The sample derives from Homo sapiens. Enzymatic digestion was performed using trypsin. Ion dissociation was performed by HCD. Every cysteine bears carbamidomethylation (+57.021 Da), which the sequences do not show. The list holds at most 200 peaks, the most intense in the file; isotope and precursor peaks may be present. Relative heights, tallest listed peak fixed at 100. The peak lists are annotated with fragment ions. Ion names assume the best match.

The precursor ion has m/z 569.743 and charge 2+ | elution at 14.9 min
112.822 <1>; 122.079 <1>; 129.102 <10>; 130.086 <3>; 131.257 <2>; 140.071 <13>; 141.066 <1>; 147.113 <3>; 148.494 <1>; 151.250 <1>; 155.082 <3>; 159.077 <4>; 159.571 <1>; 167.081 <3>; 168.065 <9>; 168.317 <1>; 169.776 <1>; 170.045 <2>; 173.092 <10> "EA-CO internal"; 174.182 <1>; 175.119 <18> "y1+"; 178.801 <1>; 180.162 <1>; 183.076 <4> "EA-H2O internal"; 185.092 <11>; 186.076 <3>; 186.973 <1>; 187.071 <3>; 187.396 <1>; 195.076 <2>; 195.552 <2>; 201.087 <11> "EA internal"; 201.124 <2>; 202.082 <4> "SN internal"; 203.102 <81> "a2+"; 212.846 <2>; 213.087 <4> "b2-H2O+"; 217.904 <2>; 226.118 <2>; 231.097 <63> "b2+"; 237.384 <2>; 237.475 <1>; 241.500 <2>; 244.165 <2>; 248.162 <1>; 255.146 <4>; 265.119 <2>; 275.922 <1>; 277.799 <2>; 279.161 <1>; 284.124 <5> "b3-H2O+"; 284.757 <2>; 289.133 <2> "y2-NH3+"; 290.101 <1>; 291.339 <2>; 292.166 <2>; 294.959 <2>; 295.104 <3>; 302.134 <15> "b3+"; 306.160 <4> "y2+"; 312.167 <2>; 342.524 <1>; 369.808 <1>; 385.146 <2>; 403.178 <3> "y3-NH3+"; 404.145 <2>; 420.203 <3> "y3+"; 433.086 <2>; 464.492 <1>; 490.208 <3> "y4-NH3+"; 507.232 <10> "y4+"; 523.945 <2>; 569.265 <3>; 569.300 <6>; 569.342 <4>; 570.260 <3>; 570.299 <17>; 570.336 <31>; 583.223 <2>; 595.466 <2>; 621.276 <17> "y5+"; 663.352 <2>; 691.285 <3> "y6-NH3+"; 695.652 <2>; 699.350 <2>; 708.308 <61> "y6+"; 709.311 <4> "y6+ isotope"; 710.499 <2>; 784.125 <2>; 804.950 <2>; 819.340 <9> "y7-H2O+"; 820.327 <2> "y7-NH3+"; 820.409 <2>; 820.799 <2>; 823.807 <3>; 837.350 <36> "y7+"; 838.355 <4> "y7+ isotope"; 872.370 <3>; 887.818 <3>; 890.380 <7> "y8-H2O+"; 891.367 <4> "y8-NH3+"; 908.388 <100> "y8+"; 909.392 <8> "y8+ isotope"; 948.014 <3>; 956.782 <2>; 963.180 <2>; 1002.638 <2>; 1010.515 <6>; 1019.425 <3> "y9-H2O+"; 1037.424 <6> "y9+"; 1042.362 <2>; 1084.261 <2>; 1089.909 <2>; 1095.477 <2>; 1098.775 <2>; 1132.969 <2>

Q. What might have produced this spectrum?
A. TEAESNSNMR
Confidence in the match: near certain
Competing matches: none close

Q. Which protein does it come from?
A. Pericentriolar material 1 protein (PCM1, Q15154), residues 1532 to 1541.